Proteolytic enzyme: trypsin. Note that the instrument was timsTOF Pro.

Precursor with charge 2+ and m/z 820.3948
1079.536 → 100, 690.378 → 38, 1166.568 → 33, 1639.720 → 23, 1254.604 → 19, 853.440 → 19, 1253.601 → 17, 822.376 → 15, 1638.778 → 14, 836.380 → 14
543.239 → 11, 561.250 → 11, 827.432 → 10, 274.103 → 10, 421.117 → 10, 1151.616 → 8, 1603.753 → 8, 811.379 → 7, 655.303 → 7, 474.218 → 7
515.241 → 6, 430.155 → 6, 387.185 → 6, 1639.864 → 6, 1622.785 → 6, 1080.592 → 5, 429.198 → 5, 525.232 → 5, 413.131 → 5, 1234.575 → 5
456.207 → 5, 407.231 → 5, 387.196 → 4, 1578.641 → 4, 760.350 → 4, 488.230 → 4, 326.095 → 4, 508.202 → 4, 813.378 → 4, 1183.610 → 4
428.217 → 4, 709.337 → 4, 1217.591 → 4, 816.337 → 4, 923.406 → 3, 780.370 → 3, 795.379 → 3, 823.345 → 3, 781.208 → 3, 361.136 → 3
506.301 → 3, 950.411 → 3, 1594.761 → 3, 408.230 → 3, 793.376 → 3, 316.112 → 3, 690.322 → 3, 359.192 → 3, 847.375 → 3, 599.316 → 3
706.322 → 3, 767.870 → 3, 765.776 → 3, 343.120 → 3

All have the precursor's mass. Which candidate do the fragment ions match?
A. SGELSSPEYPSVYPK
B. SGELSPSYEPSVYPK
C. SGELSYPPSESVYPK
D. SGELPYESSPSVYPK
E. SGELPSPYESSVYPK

A
How many b and y ions does each candidate match? 12 for A, 9 for B, 7 for C, 7 for D and 5 for E.

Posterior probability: 99%
Ion assignments:
m/z 1079.536: y9
m/z 690.378: y6
m/z 1166.568: y10
m/z 1254.604: y11 iso1
m/z 853.440: y7
m/z 1253.601: y11
m/z 543.239: b6-18
m/z 561.250: b6
m/z 274.103: b3
m/z 811.379: parent-18^2+
m/z 474.218: b5
m/z 387.185: b4
m/z 456.207: b5-18
m/z 407.231: y3
m/z 506.301: y4
m/z 950.411: b9
m/z 359.192: a4
m/z 767.870: y14-18^2+